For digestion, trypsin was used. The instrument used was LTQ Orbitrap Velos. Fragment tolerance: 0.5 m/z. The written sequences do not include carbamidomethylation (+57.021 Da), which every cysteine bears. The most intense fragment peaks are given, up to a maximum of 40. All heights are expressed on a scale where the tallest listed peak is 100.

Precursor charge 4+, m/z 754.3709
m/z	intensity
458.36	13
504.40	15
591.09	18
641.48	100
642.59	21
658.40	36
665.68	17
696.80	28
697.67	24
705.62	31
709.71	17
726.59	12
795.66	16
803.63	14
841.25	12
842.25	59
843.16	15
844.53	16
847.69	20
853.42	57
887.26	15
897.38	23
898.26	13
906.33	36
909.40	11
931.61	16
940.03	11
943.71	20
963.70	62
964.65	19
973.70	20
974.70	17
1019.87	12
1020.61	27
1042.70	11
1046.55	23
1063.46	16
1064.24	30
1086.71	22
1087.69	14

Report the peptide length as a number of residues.
Its length is 27 residues.

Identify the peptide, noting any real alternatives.
DKLTPNGYSLDQCIQTGVDNPGHPFIK
Posterior probability: 99%

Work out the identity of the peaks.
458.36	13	b4+
504.40	15	y4+
591.09	18	y11++
641.48	100	y5+
642.59	21	y5+ 13C
658.40	36	?
665.68	17	?
696.80	28	?
697.67	24	?
705.62	31	y13++
709.71	17	?
726.59	12	?
795.66	16	?
803.63	14	b14++
841.25	12	?
842.25	59	y15++
843.16	15	?
844.53	16	?
847.69	20	?
853.42	57	y23+++
887.26	15	?
897.38	23	?
898.26	13	?
906.33	36	y16++
909.40	11	y8+
931.61	16	?
940.03	11	?
943.71	20	?
963.70	62	y17++
964.65	19	?
973.70	20	?
974.70	17	?
1019.87	12	y18++
1020.61	27	?
1042.70	11	?
1046.55	23	?
1063.46	16	y19++
1064.24	30	?
1086.71	22	?
1087.69	14	?